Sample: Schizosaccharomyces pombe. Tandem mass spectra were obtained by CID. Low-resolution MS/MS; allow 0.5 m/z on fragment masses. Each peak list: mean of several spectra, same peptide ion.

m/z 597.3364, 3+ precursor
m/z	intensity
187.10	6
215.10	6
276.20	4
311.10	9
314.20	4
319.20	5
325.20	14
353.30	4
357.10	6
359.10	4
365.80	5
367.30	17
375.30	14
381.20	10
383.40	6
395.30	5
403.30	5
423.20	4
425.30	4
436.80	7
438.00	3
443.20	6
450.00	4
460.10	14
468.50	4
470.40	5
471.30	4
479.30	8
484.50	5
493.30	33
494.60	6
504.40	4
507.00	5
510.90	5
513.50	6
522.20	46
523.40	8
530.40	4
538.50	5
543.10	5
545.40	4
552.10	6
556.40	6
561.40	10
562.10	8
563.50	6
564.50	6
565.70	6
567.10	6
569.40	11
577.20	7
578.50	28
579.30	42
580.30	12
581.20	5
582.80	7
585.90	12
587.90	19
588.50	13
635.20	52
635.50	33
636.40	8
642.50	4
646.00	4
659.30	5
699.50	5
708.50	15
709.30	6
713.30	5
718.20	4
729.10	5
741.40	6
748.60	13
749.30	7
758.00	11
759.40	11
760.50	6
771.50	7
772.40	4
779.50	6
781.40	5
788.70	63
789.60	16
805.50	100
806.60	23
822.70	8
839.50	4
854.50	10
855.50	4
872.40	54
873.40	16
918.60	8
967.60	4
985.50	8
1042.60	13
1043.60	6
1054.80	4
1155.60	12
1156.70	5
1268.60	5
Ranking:
- TIVESGGDLIGLIFVEK [99%]
Elemental formula: C82H136N18O26 | Explained intensity: 54% | Taxon: Schizosaccharomyces pombe | Residues the ladder does not order: T1-I2, G6-D8
Fragment matches: 276.20 y2, 375.30 y3, 522.20 y4, 635.50 y5, 748.60 y6, 805.50 y7, 918.60 y8, 460.10 y8^2, 788.70 y15^2, 215.10 b2, 314.20 b3, 443.20 b4, 530.40 b5, 759.40 b8, 872.40 b9, 985.50 b10, 493.30 b10^2, 1042.60 b11, 1155.60 b12, 578.50 b12^2, 1268.60 b13, 708.50 b14^2, 758.00 b15^2, 822.70 b16^2, 425.30 b4-18, 854.50 b9-18, 569.40 b6-18 or b12-18^2, 636.40 y5+i, 760.50 b8+i, 806.60 y7+i, 855.50 b9-18+i, 873.40 b9+i, 1043.60 b11+i, 1156.70 b12+i